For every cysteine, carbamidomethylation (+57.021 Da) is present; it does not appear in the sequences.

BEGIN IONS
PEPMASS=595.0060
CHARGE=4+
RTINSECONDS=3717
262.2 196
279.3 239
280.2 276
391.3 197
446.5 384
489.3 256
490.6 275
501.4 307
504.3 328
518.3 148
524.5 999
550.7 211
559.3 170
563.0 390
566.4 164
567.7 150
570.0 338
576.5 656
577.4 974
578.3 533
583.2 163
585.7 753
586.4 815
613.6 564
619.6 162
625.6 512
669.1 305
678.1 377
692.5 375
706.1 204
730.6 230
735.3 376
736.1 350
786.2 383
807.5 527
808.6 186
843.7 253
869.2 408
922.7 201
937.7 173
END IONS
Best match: RSIGYDDTDESHCAEHIESR
Reliability: very strong, 99%
Modified residues: only the fixed ones
Chemical formula: C95H145N31O39S
Explained intensity: 60%
Bonds covered: 12 of 19
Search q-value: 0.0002
Species: Homo sapiens
Fragment ions:
m/z 262.2: y2
m/z 391.3: y3
m/z 490.6: y12 3+
m/z 501.4: y8 2+
m/z 504.3: y4
m/z 524.5: y13 3+
m/z 559.3: b5-H2O
m/z 563.0: y14 3+
m/z 567.7: b10-H2O 2+
m/z 570.0: y9 2+
m/z 577.4: b5
m/z 613.6: y10 2+
m/z 625.6: b16 3+
m/z 678.1: y11 2+
m/z 692.5: b6
m/z 706.1: b18 3+ or y18-H2O 3+
m/z 735.3: y12 2+ or b19 3+
m/z 786.2: y13 2+
m/z 807.5: b7
m/z 808.6: b7 M+1
m/z 843.7: y14 2+
m/z 869.2: b15 2+
m/z 937.7: b16 2+

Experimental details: Sample species: Homo sapiens. Sample conditions: material: carotid atherosclerotic plaque tissue; clinical group: carotid atherosclerosis; method: SDS-PAGE in-gel tryptic digest, label-free LC-MS/MS; fraction: gel band 11. The proteins had been digested by trypsin. These are CID spectra. The fragment scans are low resolution (about ±0.5 m/z).